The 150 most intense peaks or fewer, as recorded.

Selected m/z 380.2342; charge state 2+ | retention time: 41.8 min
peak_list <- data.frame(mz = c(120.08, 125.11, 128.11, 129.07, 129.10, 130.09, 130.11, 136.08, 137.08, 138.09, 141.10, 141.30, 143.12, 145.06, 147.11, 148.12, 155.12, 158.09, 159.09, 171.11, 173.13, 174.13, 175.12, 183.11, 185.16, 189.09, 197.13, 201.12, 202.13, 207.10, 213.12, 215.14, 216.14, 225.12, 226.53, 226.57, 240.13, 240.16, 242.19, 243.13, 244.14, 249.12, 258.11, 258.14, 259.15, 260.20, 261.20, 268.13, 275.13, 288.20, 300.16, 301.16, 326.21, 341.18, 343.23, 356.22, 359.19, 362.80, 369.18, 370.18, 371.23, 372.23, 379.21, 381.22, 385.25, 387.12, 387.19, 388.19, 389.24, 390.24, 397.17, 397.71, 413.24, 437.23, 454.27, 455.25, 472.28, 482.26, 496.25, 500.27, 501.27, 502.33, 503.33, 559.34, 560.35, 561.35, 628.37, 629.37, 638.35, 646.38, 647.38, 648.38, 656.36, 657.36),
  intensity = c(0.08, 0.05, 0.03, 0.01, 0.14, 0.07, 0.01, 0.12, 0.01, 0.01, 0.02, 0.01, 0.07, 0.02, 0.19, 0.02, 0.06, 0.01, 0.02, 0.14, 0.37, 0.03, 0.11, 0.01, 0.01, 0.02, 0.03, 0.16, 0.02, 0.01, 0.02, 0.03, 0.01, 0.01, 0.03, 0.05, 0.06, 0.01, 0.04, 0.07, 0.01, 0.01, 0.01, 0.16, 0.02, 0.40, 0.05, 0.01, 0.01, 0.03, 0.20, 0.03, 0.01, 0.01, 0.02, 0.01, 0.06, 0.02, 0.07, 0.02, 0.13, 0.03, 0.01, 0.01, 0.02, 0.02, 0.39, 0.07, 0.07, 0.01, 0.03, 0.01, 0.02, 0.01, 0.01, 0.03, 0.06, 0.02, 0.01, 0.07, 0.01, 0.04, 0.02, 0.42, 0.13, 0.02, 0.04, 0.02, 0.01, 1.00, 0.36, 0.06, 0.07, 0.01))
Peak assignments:
y1 +K: 147.11
y2 +I: 260.20
y3 +E: 389.24
y5 +GL: 559.34
y6 +S: 646.38
b2 +LS: 201.12
b3 +G: 258.14
b4 +L: 371.23
b5 +E: 500.27
y1-H2O: 129.10
y1-NH3: 130.09
y2-H2O: 242.19
y6-H2O: 628.37
b2-H2O: 183.11
b3-H2O: 240.13
b5-H2O: 482.26
a2: 173.13
a4: 343.23
a5: 472.28
int(GL-CO): 143.12
int(SG): 145.06
int(GL): 171.11
int(LE-CO): 215.14
int(LE-H2O): 225.12
int(LE): 243.13
int(GLE): 300.16
int(LEI): 356.22
int(SGLE): 387.19
int(GLEI): 413.24
y1-H2O isotope: 130.11
y1 isotope: 148.12
a2 isotope: 174.13
b2 isotope: 202.13
int(LE) isotope: 244.14
b3 isotope: 259.15
y2 isotope: 261.20
int(GLE) isotope: 301.16
b4 isotope: 372.23
int(SGLE) isotope: 388.19
y3 isotope: 390.24
b5 isotope: 501.27
y5 isotope: 560.35
y5 2nd isotope: 561.35
y6-H2O isotope: 629.37
y6 isotope: 647.38
y6 2nd isotope: 648.38
Top hit: LSGLEIK (confidence 0.99)
Mods: none
Molecular formula: C34H62N8O11
Monoisotopic mass: 758.4538 Da
Precursor error: +0.1 ppm
Matched intensity: 81%
Bond coverage: 6 of 6
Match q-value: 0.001
From protein: FprA family A-type flavoprotein (CBS1_09745, A0ABX5QU41)
Position in protein: 213-219
Species: Fervidobacterium changbaicum
Precursor neutral mass: 758.454 Da

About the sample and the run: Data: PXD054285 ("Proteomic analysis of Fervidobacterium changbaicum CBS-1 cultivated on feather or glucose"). Taxonomy: Fervidobacterium changbaicum. Experimental condition: strain: CBS-1; genome: CP026721. The peptides come from proteins digested with trypsin. Data were collected on Orbitrap Exploris 480.